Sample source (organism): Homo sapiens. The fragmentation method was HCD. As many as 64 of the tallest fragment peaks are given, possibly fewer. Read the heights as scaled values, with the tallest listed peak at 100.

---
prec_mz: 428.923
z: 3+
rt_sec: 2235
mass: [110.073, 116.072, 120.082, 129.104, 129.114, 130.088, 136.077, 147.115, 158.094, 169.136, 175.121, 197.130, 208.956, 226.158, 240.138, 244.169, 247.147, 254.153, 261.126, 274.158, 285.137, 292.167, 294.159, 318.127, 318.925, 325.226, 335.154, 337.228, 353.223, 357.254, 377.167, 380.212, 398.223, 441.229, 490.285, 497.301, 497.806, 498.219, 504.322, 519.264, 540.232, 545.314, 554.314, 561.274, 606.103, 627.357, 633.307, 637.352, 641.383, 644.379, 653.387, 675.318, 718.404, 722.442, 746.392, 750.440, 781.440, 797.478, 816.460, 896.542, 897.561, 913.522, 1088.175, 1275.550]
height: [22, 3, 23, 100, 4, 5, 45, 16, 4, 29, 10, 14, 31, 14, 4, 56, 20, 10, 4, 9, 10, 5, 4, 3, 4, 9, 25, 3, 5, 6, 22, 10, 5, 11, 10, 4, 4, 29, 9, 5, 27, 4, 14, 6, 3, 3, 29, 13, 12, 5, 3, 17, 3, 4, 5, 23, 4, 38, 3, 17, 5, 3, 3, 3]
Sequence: KYPVGVHFLPK
Chance of being right: 0.99
Lower-ranked matches: none in contention
Mods: none; Molecular formula: C64H97N15O13; Theoretical neutral mass: 1283.7390 Da; Intensity explained: 54%; Protein match: Adenosylhomocysteinase (AHCY, P23526); Species: Homo sapiens; Neutral mass: 1283.747 Da; Order not fixed by the main ion series: K1-Y2
Ion assignments: imm. H (110.073), imm. F (120.082), y1-H2O (129.104), y1-NH3 (130.088), imm. Y (136.077), y1 (147.115), y2-H2O (226.158), y2 (244.169), internal PVG (254.153), b2-H2O (274.158), b2 (292.167), internal GVH (294.159), internal PVGV (353.223), y3 (357.254), internal HFL (398.223), internal GVHF (441.229), internal PVGVH (490.285), y9^2+ (497.301), y9^2+ iso1 (497.806), y4 (504.322), b5 (545.314), b6-NH3 (627.357), internal PVGVHF (637.352), y5 (641.383), b6 (644.379), b7 (781.440), y7 (797.478), y8 (896.542)